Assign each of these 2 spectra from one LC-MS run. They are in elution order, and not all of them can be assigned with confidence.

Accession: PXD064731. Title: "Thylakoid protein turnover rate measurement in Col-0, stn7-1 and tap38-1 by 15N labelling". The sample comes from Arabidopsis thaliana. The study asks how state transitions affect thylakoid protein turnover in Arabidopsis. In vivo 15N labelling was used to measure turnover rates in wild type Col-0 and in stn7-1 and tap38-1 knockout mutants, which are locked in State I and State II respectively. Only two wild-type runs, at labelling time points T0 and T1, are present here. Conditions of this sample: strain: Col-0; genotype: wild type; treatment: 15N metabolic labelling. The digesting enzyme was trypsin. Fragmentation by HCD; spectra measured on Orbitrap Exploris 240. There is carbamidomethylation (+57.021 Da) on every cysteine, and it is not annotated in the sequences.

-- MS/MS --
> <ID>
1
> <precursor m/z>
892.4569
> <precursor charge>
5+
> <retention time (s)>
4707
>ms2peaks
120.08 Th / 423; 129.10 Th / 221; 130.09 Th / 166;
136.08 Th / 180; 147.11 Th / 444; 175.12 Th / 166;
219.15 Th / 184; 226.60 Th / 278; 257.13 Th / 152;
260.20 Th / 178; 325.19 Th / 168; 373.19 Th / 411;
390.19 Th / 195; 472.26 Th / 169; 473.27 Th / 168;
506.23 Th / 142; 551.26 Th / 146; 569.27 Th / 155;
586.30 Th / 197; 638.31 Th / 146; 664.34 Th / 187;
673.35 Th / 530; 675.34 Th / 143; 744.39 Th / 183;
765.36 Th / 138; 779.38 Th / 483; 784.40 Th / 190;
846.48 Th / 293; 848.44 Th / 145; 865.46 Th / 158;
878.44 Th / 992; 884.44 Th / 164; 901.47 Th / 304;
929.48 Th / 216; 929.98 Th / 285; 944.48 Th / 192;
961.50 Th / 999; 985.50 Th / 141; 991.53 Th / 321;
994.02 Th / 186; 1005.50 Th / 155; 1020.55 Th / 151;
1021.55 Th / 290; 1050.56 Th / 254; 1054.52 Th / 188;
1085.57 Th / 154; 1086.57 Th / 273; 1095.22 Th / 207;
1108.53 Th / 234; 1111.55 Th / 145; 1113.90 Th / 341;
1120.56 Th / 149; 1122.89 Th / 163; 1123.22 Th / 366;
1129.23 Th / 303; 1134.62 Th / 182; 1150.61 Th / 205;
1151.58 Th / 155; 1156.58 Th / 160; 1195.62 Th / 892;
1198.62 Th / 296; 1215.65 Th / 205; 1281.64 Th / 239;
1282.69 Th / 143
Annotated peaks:
y1 147.11
y2 260.20
y7 846.48
y8 961.50
y19++ 1085.57
y31+++ 1156.58
b5 551.26
b6 664.34
b7 779.38
b7++ 390.19
b8 878.44
b9 991.53
b10 1120.56
b30+++ 1095.22
y1-H2O 129.10
y1-NH3 130.09
y8-NH3 944.48
y8-H2O++ 472.26
F immonium 120.08
ID: LGEHNIDVLEGNEQFIN(-nh3)AAKIITHPNFNGNTLDNDIMLIK
Certainty: very low
Other contenders: LGEHNIDVLEGN(-nh3)EQFINAAKIITHPNFNGNTLDNDIMLIK, very low; LGEHNIDVLEGNEQFINAAKIITHPN(-nh3)FNGNTLDNDIMLIK, very low; LGEHNIDVLEGNEQFINAAKIITHPNFN(-nh3)GNTLDNDIMLIK, very low
The fragments leave the site open.

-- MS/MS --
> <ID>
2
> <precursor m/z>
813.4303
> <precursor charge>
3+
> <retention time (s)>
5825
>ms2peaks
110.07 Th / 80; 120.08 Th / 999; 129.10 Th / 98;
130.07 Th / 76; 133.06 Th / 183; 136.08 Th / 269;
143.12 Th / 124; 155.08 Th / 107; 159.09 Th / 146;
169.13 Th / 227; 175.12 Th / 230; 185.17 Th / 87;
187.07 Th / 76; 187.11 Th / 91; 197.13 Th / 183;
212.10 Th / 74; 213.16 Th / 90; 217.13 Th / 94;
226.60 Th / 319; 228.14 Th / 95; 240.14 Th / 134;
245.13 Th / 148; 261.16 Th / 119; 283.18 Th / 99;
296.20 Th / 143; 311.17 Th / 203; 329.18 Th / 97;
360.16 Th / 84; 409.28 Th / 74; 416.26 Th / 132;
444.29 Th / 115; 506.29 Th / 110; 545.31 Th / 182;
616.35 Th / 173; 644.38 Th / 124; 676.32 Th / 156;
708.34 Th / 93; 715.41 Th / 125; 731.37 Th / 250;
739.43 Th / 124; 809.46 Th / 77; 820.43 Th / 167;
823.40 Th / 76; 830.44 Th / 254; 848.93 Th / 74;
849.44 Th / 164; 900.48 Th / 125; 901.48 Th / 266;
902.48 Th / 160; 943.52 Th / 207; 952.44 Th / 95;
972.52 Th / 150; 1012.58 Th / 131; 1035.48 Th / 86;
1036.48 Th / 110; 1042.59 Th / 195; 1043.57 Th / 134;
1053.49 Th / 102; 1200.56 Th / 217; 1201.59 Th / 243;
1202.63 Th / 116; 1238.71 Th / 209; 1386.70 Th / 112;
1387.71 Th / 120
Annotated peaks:
y1 175.12
y4 444.29
y6 616.35
y7 731.37
y8 830.44
y9 943.52
y10 1042.59
y12 1238.71
b5 676.32
b6 823.40
b7 952.44
b8 1053.49
b9 1200.56
b8-H2O 1035.48
internal PVV 296.20
internal PVVL 409.28
F immonium 120.08
b8-H2O iso1 1036.48
ID: (carb)-RMPTFFETFPVVLVDGDGIVR
Certainty: medium